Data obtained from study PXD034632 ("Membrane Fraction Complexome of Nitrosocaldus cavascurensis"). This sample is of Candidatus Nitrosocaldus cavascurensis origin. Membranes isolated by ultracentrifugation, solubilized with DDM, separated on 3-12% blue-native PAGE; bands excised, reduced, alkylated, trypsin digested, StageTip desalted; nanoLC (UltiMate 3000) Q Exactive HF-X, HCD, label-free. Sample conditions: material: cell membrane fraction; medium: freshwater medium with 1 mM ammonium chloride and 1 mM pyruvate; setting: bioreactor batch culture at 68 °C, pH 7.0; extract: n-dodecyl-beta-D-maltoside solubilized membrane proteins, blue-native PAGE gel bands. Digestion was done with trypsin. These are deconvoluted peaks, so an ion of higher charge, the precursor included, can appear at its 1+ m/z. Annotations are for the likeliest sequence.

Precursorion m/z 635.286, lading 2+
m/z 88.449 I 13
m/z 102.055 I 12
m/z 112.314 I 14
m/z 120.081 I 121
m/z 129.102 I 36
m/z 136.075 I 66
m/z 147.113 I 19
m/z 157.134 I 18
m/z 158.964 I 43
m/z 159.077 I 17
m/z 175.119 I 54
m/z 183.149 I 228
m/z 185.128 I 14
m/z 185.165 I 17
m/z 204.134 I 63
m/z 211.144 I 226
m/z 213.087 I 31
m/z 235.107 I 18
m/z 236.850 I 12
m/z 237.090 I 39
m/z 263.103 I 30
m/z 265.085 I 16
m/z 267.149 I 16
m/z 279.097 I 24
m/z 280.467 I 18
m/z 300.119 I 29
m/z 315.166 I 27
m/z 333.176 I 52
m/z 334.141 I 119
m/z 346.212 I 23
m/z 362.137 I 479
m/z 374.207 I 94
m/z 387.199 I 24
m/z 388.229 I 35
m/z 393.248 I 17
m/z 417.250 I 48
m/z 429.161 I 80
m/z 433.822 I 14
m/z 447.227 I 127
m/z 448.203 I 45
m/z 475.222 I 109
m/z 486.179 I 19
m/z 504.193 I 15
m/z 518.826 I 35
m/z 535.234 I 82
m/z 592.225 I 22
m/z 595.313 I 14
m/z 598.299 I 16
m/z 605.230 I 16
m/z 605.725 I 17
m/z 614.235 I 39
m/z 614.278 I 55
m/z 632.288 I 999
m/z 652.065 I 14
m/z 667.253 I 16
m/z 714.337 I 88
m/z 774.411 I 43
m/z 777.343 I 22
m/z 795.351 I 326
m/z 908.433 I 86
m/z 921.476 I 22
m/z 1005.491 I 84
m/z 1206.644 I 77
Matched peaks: 147.113 is y1 +K, 204.134 is y2 +G, 333.176 is y3 +E, 448.203 is y4 +D, 535.234 is y5 +S, 632.288 is y6 +P, 795.351 is y7 +Y, 908.433 is y8 +L, 1005.491 is y9 +P, 265.085 is b2 +C[Trioxidation]L, 362.137 is b3 +P, 475.222 is b4 +L, 129.102 is y1-H2O, 315.166 is y3-H2O, 614.278 is y6-H2O, 777.343 is y7-H2O, 237.090 is a2, 334.141 is a3, 447.227 is a4, 183.149 is internal LP-CO, 211.144 is internal LP, 300.119 is internal PSD, 374.207 is internal PLY, 429.161 is internal PSDE, 486.179 is internal PSDEG, 102.055 is imm. E, 136.075 is imm. Y
Suggested sequence: C[Trioxidation]LPLYPSDEGK, 85%
PTMs: trioxidation on C1 | Molecular formula: C54H84N12O21S | Calculated mass: 1268.5595 Da | Explained intensity: 77% | Protein: Cell division cycle protein 48 homolog AF_1297 (NCAV_1715, A0A2K5ATA1) | Residues: 53-63 | Taxon: Candidatus Nitrosocaldus | Order taken from the database: C1-L2